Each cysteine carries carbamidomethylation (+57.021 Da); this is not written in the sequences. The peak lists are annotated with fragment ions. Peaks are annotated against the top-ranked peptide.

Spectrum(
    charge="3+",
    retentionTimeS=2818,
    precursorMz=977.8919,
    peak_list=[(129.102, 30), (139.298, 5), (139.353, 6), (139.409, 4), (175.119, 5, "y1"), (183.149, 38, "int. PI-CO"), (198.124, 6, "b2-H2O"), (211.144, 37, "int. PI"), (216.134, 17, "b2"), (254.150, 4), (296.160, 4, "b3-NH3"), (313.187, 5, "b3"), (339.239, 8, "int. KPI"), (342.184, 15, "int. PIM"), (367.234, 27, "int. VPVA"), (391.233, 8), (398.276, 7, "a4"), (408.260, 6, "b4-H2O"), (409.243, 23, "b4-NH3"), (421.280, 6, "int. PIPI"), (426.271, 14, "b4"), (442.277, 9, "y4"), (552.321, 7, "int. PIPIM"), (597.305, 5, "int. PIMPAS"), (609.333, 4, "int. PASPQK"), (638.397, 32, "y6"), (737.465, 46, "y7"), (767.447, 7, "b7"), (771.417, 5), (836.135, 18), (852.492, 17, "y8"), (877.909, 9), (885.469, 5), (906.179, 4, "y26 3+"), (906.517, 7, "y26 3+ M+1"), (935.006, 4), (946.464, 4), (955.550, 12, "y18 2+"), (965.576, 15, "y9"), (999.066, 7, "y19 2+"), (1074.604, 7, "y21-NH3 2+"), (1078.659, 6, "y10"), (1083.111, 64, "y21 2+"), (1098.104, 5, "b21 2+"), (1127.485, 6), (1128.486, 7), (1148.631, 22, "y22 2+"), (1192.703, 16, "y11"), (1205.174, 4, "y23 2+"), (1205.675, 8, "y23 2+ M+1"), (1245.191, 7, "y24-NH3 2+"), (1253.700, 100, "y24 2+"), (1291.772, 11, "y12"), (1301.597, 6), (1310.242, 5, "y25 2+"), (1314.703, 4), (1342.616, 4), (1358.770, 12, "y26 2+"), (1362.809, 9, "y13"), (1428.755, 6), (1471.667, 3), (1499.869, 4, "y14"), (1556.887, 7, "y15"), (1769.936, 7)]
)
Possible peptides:
* SKPIPIMPASPQKGHAVNLLDVPVPVAR (confident)
Chemical formula: C133H223N37O35S
Precursor mass error: +0.4 ppm
Matched intensity: 82%
Protein match: Dynamin-1-like protein (DNM1L, O00429)
Protein positions: 607-634
Organism: Homo sapiens
Precursor neutral mass: 2930.654 Da
Order not fixed by the main ion series: S1-K2, P8-A9, P11-K13, P23-V24, P25-A27

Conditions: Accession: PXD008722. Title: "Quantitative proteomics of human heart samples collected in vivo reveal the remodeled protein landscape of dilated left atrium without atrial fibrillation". Sample origin: Homo sapiens. Sample conditions: material: right atrium biopsy; clinical group: mitral valve regurgitation; fraction: 6. Enzymatic digestion was performed using trypsin. Measured on Q Exactive (HCD).